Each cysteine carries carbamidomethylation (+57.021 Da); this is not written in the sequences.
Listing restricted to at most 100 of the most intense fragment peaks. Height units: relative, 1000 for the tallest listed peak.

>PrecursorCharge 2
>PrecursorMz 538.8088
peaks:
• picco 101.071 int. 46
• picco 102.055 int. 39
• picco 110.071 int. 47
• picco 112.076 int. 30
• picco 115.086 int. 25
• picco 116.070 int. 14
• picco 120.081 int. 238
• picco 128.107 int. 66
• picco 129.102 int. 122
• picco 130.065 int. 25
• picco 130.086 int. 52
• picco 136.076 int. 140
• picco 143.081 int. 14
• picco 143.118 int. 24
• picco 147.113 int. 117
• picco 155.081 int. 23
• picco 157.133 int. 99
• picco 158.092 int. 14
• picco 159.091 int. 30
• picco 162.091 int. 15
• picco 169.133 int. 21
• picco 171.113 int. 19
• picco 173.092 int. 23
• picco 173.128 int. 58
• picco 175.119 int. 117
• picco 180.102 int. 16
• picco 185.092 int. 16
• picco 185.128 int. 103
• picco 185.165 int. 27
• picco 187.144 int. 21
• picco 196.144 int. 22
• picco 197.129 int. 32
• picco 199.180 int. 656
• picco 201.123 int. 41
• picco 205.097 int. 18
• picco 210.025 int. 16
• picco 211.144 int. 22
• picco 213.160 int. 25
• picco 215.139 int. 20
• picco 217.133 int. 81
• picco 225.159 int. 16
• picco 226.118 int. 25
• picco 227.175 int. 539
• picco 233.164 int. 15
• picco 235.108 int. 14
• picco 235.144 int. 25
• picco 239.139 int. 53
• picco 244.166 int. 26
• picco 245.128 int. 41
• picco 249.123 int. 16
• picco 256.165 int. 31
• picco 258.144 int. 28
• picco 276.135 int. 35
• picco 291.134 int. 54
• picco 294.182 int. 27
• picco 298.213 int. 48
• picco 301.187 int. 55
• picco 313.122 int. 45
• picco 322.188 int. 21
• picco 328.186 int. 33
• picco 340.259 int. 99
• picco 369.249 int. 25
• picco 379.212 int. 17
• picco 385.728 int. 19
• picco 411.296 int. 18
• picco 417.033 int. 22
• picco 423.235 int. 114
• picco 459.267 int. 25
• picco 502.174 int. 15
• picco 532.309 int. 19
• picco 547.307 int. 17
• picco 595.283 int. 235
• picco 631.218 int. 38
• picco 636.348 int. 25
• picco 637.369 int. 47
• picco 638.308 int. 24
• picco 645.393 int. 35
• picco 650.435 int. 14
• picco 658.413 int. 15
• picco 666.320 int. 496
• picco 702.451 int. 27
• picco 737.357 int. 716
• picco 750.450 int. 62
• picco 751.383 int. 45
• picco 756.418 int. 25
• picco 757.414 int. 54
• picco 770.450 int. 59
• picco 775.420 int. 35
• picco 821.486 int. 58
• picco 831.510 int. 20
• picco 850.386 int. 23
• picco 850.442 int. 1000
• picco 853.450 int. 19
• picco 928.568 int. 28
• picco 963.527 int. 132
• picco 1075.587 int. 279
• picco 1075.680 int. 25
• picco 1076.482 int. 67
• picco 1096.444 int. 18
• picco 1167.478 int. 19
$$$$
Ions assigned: y1 +R = 175.119; y2 +F = 322.188; y3 +T = 423.235; y5 +GD = 595.283; y6 +A = 666.320; y7 +A = 737.357; y8 +L = 850.442; y9 +L = 963.527; b2 +IL = 227.175; b3 +L = 340.259; b4 +A = 411.296; y1-NH3 = 158.092; a2 = 199.180; internal AA-CO = 115.086; internal AA = 143.081; internal LA-CO = 157.133; internal LA = 185.128; internal TF = 249.123; internal LAA = 256.165; internal LLA = 298.213; internal LLAA = 369.249; Imm-F = 120.081
Suggested sequence: ILLAAGDTFR
Confidence: 99%
Mods: none; Calculated monoisotopic mass: 1075.6026 Da; Precursor mass error: +0.4 ppm; Cleavages seen: 8 of 9

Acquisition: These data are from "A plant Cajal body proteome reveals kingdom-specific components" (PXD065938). The sample analysed here came from Nicotiana benthamiana. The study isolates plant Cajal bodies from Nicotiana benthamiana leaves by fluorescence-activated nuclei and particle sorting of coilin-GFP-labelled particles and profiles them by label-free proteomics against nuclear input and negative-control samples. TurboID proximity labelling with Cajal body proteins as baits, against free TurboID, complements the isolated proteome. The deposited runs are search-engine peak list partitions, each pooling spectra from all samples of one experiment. Sample conditions: material: leaf nuclear fractions and isolated Cajal bodies; extract: fluorescence-activated sorted nuclei and particles, crosslink reversed; method: label-free, Orbitrap Exploris 480, top20 HCD; pooled peak list. Digestion was done with trypsin. The peak lists were processed by MaxQuant, which moves fragments of known charge to their 1+ m/z.